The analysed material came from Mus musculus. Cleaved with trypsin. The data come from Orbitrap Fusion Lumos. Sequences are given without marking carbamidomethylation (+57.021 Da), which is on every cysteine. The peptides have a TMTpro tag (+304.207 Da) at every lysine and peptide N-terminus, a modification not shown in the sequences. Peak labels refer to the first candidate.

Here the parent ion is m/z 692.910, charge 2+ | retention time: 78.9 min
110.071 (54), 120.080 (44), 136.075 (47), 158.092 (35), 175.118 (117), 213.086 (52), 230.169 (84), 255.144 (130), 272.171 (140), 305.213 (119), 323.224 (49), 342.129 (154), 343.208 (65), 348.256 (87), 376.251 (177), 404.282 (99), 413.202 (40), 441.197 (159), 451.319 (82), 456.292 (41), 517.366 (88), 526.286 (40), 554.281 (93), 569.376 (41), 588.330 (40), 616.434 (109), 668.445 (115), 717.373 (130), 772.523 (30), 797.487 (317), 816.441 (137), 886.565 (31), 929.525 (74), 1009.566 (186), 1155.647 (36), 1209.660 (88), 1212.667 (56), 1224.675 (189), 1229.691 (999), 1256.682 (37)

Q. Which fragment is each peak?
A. y1-NH3 158.092, y1 175.118, y2-NH3 255.144, y2 272.171, tag ion 305.213, PDE internal 342.129, y3 343.208, a1 348.256, b1 376.251, PDEV internal 441.197, y4 456.292, PDEVL internal 554.281, y5 569.376, b3 588.330, y6 668.445, b4 717.373, y7 797.487, b5 816.441, b6 929.525, y9 1009.566

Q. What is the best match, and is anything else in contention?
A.
- APDEVLLAPR (very strong)

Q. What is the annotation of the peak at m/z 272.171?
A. The peak at m/z 272.171 is y2: the last 2 residues (PR), charge 1+.

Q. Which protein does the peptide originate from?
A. Adenosine 3'-phospho 5'-phosphosulfate transporter 1 (Slc35b2, Q91ZN5), residues 88 to 97.

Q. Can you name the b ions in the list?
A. b1, b3, b4, b5 and b6.